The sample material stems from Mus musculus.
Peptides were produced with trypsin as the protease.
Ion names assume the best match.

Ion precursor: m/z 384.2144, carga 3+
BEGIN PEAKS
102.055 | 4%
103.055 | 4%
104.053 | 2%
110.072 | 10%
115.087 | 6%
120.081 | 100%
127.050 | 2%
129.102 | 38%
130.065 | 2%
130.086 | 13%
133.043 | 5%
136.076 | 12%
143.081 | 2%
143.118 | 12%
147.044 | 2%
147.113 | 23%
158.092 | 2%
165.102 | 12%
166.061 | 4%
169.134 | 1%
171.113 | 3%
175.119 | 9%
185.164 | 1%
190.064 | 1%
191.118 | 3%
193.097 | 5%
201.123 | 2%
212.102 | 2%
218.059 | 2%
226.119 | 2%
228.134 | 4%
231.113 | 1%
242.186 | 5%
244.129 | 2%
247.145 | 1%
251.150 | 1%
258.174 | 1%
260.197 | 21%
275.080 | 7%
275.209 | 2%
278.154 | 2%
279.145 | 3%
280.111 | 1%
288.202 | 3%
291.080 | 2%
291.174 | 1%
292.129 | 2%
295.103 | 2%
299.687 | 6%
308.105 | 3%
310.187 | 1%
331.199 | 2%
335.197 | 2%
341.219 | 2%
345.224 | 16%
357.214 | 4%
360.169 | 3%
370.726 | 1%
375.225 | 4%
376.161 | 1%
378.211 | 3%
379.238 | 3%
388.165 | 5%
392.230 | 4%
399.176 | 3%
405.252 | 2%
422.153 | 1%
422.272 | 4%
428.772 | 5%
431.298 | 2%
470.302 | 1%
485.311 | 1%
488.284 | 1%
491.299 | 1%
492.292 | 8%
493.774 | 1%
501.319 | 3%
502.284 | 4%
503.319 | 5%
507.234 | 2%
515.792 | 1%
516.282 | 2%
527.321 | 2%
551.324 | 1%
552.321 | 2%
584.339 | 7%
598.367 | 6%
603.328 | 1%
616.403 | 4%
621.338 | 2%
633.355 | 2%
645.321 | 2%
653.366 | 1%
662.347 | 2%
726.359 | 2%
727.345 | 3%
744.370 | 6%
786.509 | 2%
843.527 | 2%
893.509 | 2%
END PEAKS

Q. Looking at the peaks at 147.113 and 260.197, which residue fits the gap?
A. The spacing of 113.084 matches leucine or isoleucine (L/I), whose residue mass is 113.084.

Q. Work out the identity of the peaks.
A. {"y1": 147.113, "y2": 260.197, "y3": 375.225, "y4": 503.319, "y5": 616.403, "y7": 786.509, "y8": 843.527, "y8^2": 422.272, "y9^2": 502.284, "b2": 308.105, "b4": 422.153, "y1-18": 129.102, "y1-17": 130.086, "y2-18": 242.186, "y3-18": 357.214, "y4-18": 485.311, "y9-17^2": 493.774, "a2": 280.111, "p-18^3": 378.211, "internal-GGL": 228.134, "internal-C[+57.0215]GG": 275.080, "internal-GGLI": 341.219, "internal-C[+57.0215]GGL": 388.165, "imm. F": 120.081, "imm. C(cam)": 133.043}

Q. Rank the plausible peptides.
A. FC[+57.0215]GGLIKDIK (confident)

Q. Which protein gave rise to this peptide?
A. Electrogenic sodium bicarbonate cotransporter 1 (Slc4a4, O88343), residues 442 to 451.